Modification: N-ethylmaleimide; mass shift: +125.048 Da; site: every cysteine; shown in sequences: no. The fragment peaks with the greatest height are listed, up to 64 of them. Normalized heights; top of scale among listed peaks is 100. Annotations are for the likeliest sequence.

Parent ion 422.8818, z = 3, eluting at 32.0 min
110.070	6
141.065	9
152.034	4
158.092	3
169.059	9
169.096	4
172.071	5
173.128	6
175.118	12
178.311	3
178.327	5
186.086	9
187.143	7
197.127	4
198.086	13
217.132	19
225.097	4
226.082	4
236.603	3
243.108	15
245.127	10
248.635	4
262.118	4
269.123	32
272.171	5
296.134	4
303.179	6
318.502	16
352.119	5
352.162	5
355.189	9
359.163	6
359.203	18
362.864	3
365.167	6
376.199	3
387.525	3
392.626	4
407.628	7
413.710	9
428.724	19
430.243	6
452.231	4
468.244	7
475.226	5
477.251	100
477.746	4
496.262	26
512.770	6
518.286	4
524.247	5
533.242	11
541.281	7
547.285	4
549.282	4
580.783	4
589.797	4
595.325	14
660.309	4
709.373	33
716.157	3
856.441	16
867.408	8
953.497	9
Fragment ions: 110.070 -> imm. H | 158.092 -> a2 | 169.059 -> b2-NH3 | 169.096 -> internal AP | 172.071 -> internal NG | 175.118 -> y1 | 186.086 -> b2 | 217.132 -> internal PF-CO | 225.097 -> b3-H2O | 226.082 -> b3-NH3 | 243.108 -> b3 | 245.127 -> internal PF | 248.635 -> y4++ | 262.118 -> internal FN | 272.171 -> y2 | 296.134 -> b4-H2O | 355.189 -> y6++ | 359.203 -> y3 | 428.724 -> y7++ | 468.244 -> y8-H2O++ | 477.251 -> y8++ | 496.262 -> y4 | 512.770 -> y9++ | 541.281 -> y10++ | 595.325 -> y5 | 709.373 -> y6 | 856.441 -> y7 | 953.497 -> y8
Proposed peptide: ANGAPFNVHSPR
Probability correct: 0.99
PTMs: none
Monoisotopic mass: 1265.6265 Da
Error: -2.3 ppm
Intensity explained: 62%
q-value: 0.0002
Observed mass: 1265.624 Da
Order not fixed by the main ion series: A1-N2

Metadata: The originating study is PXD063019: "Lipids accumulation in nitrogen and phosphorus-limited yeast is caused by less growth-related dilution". Organisms in this study: Yarrowia lipolytica and Rhodotorula toruloides. The sample: strain: IFO0880; material: cells; method: label-free data-dependent acquisition, Orbitrap Fusion Lumos. The proteins underwent trypsin digestion. Spectra were acquired by HCD fragmentation.